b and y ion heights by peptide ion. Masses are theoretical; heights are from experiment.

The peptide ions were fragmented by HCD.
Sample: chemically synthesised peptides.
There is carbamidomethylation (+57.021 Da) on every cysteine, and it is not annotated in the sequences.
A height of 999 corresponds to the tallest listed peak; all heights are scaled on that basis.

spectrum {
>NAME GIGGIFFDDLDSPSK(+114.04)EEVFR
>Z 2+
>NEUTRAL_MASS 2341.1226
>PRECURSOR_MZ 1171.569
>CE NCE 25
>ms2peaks
175.12=120 y1
228.13=40 b3
285.16=230 b4
322.19=190 y2
398.24=260 b5
421.26=90 y3
545.31=200 b6
550.30=150 y4
679.34=210 y5
692.38=160 b7
807.40=160 b8
825.88=60 y13++
899.42=170 y14++
921.48=80 y6
922.43=220 b9
972.95=929 y15++
1008.51=60 y7
1029.49=170 y16++
1035.51=170 b10
1058.01=240 y17++
1086.52=999 y18++
1105.56=849 y8
1143.06=70 y19++
1150.54=470 b11
1192.60=989 y9
1237.57=180 b12
1307.62=450 y10
1420.71=250 y11
1535.73=310 y12
1650.76=410 y13
1792.84=50 b16
1797.83=320 y14
1944.90=210 y15
}

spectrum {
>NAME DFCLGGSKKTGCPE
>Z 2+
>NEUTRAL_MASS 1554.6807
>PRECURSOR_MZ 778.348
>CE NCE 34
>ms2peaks
148.06=120 y1
245.11=999 y2
263.10=200 b2
405.14=60 y3
423.13=450 b3
510.74=60 y10++
536.22=10 b4
563.21=20 y5
567.28=120 y11++
647.30=200 y12++
691.31=110 y6
720.83=80 y13++
819.40=50 y7
906.43=40 y8
963.46=80 y9
993.48=20 b9
1020.48=320 y10
1133.56=120 y11
1151.55=30 b11
1293.59=40 y12
1311.58=70 b12
}

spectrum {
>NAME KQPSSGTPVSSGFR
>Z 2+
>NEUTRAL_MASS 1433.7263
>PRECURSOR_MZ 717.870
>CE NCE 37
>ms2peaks
175.12=100 y1
257.16=110 b2
375.20=20 y7++
379.21=20 y3
466.24=20 y4
553.27=60 y5
589.79=30 y12++
652.34=20 y6
686.35=40 b7
749.39=300 y7
850.44=30 y8
907.46=70 y9
994.50=120 y10
1081.53=140 y11
1178.58=999 y12
1306.64=20 y13
}

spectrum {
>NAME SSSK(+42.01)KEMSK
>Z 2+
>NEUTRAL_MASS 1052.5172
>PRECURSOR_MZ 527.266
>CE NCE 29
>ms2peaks
147.11=390 y1
175.07=280 b2
234.14=380 y2
345.18=30 b6++
365.19=210 y3
396.72=110 y6++
432.21=60 b4
440.23=999 y7++
483.75=729 y8++
494.23=300 y4
560.30=30 b5
622.32=390 y5
689.35=210 b6
792.43=250 y6
820.39=230 b7
879.46=500 y7
907.42=200 b8
}

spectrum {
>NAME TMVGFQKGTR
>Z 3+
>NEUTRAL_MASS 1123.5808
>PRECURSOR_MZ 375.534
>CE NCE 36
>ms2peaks
175.12=380 y1
233.10=160 b2
276.17=90 y2
295.17=40 y5++
333.19=909 y3
368.71=120 y6++
397.22=390 y7++
446.75=100 y8++
461.28=999 y4
589.34=699 y5
736.41=210 y6
793.43=829 y7
892.50=80 y8
}

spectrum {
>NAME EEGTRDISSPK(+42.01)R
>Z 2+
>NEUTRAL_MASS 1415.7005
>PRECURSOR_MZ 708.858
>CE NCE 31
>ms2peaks
175.12=420 y1
259.09=30 b2
442.28=160 y3
529.31=150 y4
573.26=30 b5
579.81=999 y10++
616.34=270 y5
644.34=719 y11++
688.29=210 b6
729.43=370 y6
801.37=30 b7
844.45=260 y7
888.41=30 b8
975.44=220 b9
1242.60=250 b11
}

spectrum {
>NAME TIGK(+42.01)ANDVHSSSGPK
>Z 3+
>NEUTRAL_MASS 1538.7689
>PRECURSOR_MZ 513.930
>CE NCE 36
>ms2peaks
147.11=80 y1
215.14=320 b2
244.17=200 y2
272.16=30 b3
301.19=170 y3
350.17=290 y7++
388.22=160 y4
399.71=140 y8++
442.27=20 b4
457.22=70 y9++
475.25=300 y5
513.30=60 b5
514.24=180 y10++
549.76=490 y11++
562.28=879 y6
634.82=200 y12++
663.33=589 y13++
699.34=999 y7
798.41=430 y8
913.44=310 y9
1027.48=519 y10
1098.52=869 y11
}

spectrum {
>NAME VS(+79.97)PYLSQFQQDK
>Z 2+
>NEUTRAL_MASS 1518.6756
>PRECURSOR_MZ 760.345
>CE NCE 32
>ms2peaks
147.11=90 y1
262.14=110 y2
267.07=90 b2
390.20=110 y3
497.25=20 y8++
518.26=110 y4
527.19=30 b4
627.31=160 y10++
665.33=270 y5
793.38=180 y6
880.42=999 y7
993.50=579 y8
1156.56=330 y9
1253.62=110 y10
}

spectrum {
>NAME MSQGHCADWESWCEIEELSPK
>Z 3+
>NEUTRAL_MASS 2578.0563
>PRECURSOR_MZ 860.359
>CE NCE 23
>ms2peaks
147.11=40 y1
219.08=20 b2
244.17=450 y2
331.20=789 y3
444.28=110 y4
537.20=40 b9++
552.77=290 y9++
573.32=190 y5
601.72=210 b10++
645.24=290 b11++
645.81=360 y10++
689.32=999 y11++
702.37=450 y6
738.28=140 b12++
772.29=40 b7
815.45=320 y7
818.29=170 b13++
846.88=50 y13++
882.81=260 b14++
887.31=170 b8
939.36=150 b15++
944.49=549 y8
1003.88=140 b16++
1068.40=250 b17++
1073.39=230 b9
1104.52=849 y9
1124.94=160 b18++
1168.46=160 b19++
1202.44=270 b10
1289.47=230 b11
1377.64=300 y11
1475.55=80 b12
}

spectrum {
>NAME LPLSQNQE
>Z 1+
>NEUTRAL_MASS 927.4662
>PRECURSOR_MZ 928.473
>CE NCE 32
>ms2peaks
211.14=999 b2
324.23=529 b3
390.16=330 y3
411.26=410 b4
539.32=569 b5
653.36=500 b6
781.42=360 b7
815.39=679 y7
}

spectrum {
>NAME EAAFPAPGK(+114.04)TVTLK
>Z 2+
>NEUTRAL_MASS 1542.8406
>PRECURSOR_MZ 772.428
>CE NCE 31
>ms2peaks
147.11=40 y1
201.09=180 b2
260.20=20 y2
272.12=509 b3
361.24=30 y3
419.19=50 b4
460.31=20 y4
479.29=400 y8++
514.81=30 y9++
516.25=30 b5
561.36=30 y5
563.33=509 y10++
587.28=20 b6
636.87=210 y11++
803.50=10 y6
860.52=50 y7
957.57=659 y8
1028.61=120 y9
1125.66=999 y10
1272.73=50 y11
1343.77=20 y12
}

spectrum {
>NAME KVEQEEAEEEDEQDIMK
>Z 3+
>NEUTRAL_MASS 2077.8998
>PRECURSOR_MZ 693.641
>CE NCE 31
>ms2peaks
147.11=999 y1
228.17=154 b2
243.14=154 b4++
278.15=769 y2
357.21=154 b3
391.24=231 y3
485.27=307 b4
506.26=384 y4
614.31=461 b5
634.32=461 y5
743.36=845 b6
763.37=538 y6
814.39=922 b7
878.39=999 y7
943.44=845 b8
1007.43=615 y8
1072.48=307 b9
1136.48=384 y9
}

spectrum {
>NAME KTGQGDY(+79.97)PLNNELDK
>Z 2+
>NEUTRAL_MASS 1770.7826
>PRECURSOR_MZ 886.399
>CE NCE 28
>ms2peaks
147.11=440 y1
230.15=70 b2
262.14=649 y2
375.22=460 y3
415.23=80 b4
504.27=230 y4
587.28=509 b6
618.31=240 y5
634.77=300 b11++
699.29=509 b12++
732.35=330 y6
743.32=70 y12++
771.83=180 y13++
813.35=190 b14++
822.35=360 y14++
830.31=709 b7
942.49=999 y8
1040.44=340 b9
1154.49=330 b10
1185.52=639 y9
1268.53=160 b11
1300.55=190 y10
1357.57=669 y11
1397.57=380 b12
1510.66=310 b13
1542.65=310 y13
1625.68=330 b14
1643.69=230 y14
}